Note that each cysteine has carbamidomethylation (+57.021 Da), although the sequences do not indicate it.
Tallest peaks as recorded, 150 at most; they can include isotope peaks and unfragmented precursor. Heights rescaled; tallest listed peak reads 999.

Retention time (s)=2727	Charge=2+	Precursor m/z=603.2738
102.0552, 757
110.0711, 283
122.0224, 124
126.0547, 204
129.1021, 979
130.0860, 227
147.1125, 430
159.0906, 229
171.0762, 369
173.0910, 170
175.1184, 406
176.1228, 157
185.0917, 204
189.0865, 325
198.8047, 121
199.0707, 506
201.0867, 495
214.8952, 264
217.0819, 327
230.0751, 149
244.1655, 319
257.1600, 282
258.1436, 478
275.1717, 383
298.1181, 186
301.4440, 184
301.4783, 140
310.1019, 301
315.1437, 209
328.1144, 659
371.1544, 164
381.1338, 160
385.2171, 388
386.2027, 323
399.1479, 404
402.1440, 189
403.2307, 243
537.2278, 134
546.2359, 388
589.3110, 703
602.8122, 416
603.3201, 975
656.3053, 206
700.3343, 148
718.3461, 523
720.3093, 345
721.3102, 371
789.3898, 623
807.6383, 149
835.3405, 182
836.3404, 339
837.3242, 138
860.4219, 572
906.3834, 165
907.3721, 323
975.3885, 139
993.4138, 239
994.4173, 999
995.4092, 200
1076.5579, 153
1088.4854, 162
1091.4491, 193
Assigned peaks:
147.11  y1 +K
275.17  y2 +Q
403.23  y3 +Q
589.31  y4 +W
718.35  y5 +E
789.39  y6 +A
860.42  y7 +A
217.08  b2 +ES
129.10  y1-H2O
130.09  y1-NH3
257.16  y2-H2O
258.14  y2-NH3
385.22  y3-H2O
386.20  y3-NH3
700.33  y5-H2O
199.07  b2-H2O
328.11  b3-H2O
399.15  b4-H2O
102.06  a1
189.09  a2
173.09  internal-EA-CO
201.09  internal-EA
315.14  internal-WQ
159.09  Imm-W
Rank 1: ESEAAEWQQK
Conf.: 0.99
Modified residues: none | Precursor error: -2.5 ppm | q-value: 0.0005 | Protein: Moesin (MSN, P26042)

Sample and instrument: Sample organism: Sus scrofa domesticus. Digestion of the proteins employed trypsin. Measured on Q Exactive HF (HCD).